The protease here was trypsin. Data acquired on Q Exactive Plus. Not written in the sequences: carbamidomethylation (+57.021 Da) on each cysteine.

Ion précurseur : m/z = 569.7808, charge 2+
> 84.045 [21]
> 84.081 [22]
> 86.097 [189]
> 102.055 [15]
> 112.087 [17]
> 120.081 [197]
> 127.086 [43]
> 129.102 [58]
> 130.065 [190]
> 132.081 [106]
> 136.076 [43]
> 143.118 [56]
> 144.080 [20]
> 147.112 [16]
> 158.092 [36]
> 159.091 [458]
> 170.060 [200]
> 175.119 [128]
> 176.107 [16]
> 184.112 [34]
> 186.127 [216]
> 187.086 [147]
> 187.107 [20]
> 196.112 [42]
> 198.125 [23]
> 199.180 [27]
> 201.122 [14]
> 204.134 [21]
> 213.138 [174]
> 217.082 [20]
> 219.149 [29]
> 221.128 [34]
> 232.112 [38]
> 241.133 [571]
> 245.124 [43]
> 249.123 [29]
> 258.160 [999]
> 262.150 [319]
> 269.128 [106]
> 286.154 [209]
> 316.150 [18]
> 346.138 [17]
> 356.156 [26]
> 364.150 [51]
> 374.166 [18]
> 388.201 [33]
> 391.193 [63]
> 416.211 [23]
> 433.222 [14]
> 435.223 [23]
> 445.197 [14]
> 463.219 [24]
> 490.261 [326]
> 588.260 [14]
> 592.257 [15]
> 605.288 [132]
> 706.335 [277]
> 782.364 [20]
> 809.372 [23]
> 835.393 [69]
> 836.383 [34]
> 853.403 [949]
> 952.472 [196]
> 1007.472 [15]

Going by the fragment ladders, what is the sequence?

From precursor m/z 569.7808 and charge 2+, the neutral mass comes to 1137.547 Da.

From a start of water plus a proton (19.018), the y ions read from the C-terminal end:
y1 175.119: +156.101 = R
y2 262.150: +87.031 = S
y3 391.193: +129.043 = E
y4 490.261: +99.068 = V
y5 605.288: +115.027 = D
y6 706.335: +101.047 = T
y7 853.403: +147.068 = F
y8 952.472: +99.069 = V
Beyond the last y ion, up to the whole peptide (MH+): 186.08 = W

b series, reading in from the N-terminus, initial value a proton (1.007):
b2 286.154: +285.147 = perhaps E + R, or V + W (order unknown)
b3 433.222: +147.068 = F

Spectrum assigned to WVFTDVESR (calc. 1137.545 Da).

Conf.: 99%
Annotated peaks: 175.119 -> y1; 262.150 -> y2; 391.193 -> y3; 490.261 -> y4; 605.288 -> y5; 706.335 -> y6; 853.403 -> y7; 952.472 -> y8; 286.154 -> b2; 433.222 -> b3; 158.092 -> y1-NH3; 245.124 -> y2-NH3; 374.166 -> y3-NH3; 588.260 -> y5-NH3; 835.393 -> y7-H2O; 836.383 -> y7-NH3; 258.160 -> a2; 217.082 -> TD internal; 221.128 -> FT-CO internal; 249.123 -> FT internal; 316.150 -> TDV internal; 346.138 -> FTD-H2O internal; 364.150 -> FTD internal; 463.219 -> VFTD internal; 84.045 -> immonium E-H2O; 102.055 -> immonium E; 112.087 -> immonium R-NH3; 120.081 -> immonium F; 159.091 -> immonium W